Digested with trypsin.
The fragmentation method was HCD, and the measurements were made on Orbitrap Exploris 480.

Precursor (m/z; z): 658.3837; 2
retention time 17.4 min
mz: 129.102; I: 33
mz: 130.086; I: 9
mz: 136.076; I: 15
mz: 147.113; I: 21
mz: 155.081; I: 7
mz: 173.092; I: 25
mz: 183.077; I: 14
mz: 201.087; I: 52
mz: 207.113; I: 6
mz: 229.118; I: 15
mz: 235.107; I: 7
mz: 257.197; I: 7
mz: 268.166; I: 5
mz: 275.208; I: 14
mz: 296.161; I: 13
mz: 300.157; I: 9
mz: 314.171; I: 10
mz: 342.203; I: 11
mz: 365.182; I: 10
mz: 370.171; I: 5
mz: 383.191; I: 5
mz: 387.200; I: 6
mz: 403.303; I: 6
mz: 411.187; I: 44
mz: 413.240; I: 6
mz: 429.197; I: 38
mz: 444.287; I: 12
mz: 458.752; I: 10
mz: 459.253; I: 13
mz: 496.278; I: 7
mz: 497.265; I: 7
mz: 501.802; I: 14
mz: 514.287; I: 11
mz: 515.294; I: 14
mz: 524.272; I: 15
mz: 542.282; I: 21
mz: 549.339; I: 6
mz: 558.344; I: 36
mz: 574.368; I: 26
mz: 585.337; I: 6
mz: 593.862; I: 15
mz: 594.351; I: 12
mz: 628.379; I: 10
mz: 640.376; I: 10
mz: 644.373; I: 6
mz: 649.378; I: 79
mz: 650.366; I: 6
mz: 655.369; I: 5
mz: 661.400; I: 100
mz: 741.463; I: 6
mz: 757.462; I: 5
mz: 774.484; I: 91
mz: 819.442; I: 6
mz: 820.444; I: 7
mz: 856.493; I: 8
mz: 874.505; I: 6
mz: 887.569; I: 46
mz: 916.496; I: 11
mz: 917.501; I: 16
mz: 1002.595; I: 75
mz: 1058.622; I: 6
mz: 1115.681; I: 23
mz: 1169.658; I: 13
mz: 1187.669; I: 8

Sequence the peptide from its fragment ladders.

The precursor has m/z 658.3837 and charge 2+, which gives a neutral mass of 1314.753 Da.

The y series goes from the C-terminus, and its starting value is water plus a proton (19.018):
y1 147.113: +128.095 = K
y2 275.208: +128.095 = K
y3 403.303: +128.095 = K
y5 574.368: +171.065 = tentatively G + N, order unknown
y6 661.400: +87.032 = S
y7 774.484: +113.084 = L/I
y8 887.569: +113.085 = L/I
y9 1002.595: +115.026 = D
y10 1115.681: +113.086 = L/I
How far from the last y ion to MH+? 200.08 = tentatively A + E, or C + P, order unknown

b ions, from the N-terminus, starting at a proton (1.007):
b2 201.087: +200.080 = tentatively A + E, or C + P, order unknown
b3 314.171: +113.084 = L/I
b4 429.197: +115.026 = D
b5 542.282: +113.085 = L/I
b6 655.369: +113.087 = L/I
b? 1169.658: +514.289 = a gap (residues unknown)
Last b ion to whole peptide (MH+, less water): 128.09 = K

These singly charged ions give only part of the sequence: (200.080 Da)LDLLS(171.065 Da)KKK. Any L could be I.

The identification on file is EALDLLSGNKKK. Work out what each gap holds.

200.080: EA, 200.080 by calculation
171.065: GN, 171.064 by calculation
Whole peptide: calculated 1314.751 Da, measured 1314.753.

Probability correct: 0.99
Assigned peaks: 129.102 y1-H2O, 130.086 y1-NH3, 147.113 y1, 173.092 a2, 183.077 b2-H2O, 201.087 b2, 229.118 internal-LD, 257.197 y2-H2O, 275.208 y2, 296.161 b3-H2O, 300.157 internal-ALD, 314.171 b3, 342.203 internal-LDL, 387.200 internal-SGNK, 403.303 y3, 411.187 b4-H2O, 413.240 internal-ALDL, 429.197 b4, 444.287 y8++, 501.802 y9++, 514.287 a5, 524.272 b5-H2O, 542.282 b5, 549.339 y10-H2O++, 558.344 y10++, 574.368 y5, 585.337 b11++, 593.862 y11++, 644.373 y6-NH3, 649.378 prec-H2O++, 655.369 b6, 661.400 y6, 757.462 y7-NH3, 774.484 y7, 887.569 y8, 1002.595 y9, 1115.681 y10, 1169.658 b11